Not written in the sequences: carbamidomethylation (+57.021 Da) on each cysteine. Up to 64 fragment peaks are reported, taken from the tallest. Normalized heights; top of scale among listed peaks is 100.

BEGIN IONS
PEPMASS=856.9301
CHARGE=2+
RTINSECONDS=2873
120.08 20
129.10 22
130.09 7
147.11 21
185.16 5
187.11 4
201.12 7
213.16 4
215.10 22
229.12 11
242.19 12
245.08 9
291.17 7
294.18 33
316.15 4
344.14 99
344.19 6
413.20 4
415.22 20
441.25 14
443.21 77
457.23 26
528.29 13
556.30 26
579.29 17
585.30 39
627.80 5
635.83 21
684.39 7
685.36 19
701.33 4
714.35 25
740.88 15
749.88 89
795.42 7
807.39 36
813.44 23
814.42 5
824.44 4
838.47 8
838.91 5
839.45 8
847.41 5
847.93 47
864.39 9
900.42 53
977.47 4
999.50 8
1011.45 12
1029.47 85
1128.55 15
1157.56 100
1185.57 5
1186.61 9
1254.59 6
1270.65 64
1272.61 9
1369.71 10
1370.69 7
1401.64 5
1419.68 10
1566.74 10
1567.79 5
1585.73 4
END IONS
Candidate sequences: {"VDEVIKEWEGSFFK": "99%"}
Elemental formula: C81H117N17O24
Monoisotopic mass: 1711.8457 Da
Matched intensity: 90%
Cleavages seen: 13 of 13
Measured neutral mass: 1711.846 Da
Order not shown by the fragments: none
Peak labels:
Imm-F 120.08
y1-H2O 129.10
y1-NH3 130.09
y1 147.11
int. VI-CO 185.16
a2 187.11
int. EV-CO 201.12
int. VI 213.16
b2 215.10
int. EV 229.12
int. IK 242.19
int. DE 245.08
y2 294.18
a3 316.15
b3 344.14
a4 415.22
y3 441.25
b4 443.21
int. DEVI 457.23
b5 556.30
y9++ 579.29
y5 585.30
b11-H2O++ 627.80
y10++ 635.83
b6 684.39
y11++ 685.36
y6 714.35
y12-H2O++ 740.88
y12++ 749.88
y13++ 807.39
b7 813.44
precursor-H2O++ 847.93
y7 900.42
y8-H2O 1011.45
y8 1029.47
b9 1128.55
y9 1157.56
b10 1185.57
b11-H2O 1254.59
y10 1270.65
b11 1272.61
y11 1369.71
b12 1419.68
b13 1566.74

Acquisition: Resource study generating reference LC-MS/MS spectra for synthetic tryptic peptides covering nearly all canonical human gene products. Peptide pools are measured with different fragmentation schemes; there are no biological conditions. The sample: run type: standard. Method used for fragmentation: HCD. Source: synthetic peptides.